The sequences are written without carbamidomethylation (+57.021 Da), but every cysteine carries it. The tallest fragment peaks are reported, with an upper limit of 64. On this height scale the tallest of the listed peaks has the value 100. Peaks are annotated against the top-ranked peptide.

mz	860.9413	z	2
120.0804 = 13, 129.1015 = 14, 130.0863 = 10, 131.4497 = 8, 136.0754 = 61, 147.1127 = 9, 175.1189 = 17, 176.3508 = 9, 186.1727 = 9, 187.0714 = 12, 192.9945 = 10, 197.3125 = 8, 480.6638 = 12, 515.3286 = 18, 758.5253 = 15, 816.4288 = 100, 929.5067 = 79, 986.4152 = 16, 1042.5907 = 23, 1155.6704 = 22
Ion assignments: y1+ 175.1189, y4+ 515.3286, y7+ 816.4288, y8+ 929.5067, y9+ 1042.5907, y10+ 1155.6704, b2+ 187.0714, imm Y 136.0754
Peptide: GEYSELIIGEDNLIR [0.99]
Chemical formula: C75H121N19O27 | Share of listed intensity explained: 71% | Bond coverage: 7 of 14 | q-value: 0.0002 | From protein: Acyl-[acyl-carrier-protein]--UDP-N-acetylglucosamine O-acyltransferase (lpxA, O25927) | Protein positions: 75-89 | Observed mass: 1719.868 Da

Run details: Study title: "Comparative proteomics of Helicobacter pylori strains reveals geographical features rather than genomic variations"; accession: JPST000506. The proteins had been digested by trypsin.